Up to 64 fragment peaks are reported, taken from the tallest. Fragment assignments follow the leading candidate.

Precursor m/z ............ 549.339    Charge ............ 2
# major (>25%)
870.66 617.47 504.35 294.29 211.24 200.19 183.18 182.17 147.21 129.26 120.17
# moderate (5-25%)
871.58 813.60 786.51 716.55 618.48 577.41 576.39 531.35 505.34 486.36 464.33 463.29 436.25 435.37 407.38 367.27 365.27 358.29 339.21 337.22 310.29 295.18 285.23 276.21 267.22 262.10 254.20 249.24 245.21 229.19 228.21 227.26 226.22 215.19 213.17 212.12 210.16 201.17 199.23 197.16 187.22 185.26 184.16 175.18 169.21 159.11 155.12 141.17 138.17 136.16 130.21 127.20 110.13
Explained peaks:
147.21 y1+
294.29 y2+
407.38 y3+
504.35 y4+
617.47 y5+
716.55 y6+
813.60 y7+
870.66 y8+
228.21 b2+
285.23 b3+
129.26 y1-H2O+
276.21 y2-H2O+
486.36 y4-H2O+
210.16 b2-H2O+
211.24 b2-NH3+
267.22 b3-H2O+
365.27 b4-NH3+
463.29 b5-H2O+
576.39 b6-H2O+
786.51 b8-H2O+
200.19 a2+
120.17 immonium F
505.34 y4+ 13C
618.48 y5+ 13C
871.58 y8+ 13C
Top candidate: QVGPVLPLFK
Conf.: very high, 99%
Modifications: none; Bond coverage: 8 of 9; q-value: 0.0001; Source protein: Filamin-like isoform X1 (LOC409697, A0A7M7L0I8); Organism: Apis mellifera; Observed mass: 1096.663 Da

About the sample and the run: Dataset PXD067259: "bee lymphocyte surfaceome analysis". The sample was sourced from Apis mellifera. Experimental condition: material: hemocytes; extract: cell-surface tryptic shaving peptides. Protein cleavage by trypsin. The instrument was Orbitrap Exploris 240, and the fragmentation method was HCD. MS2 resolution: low (0.5 m/z tolerance).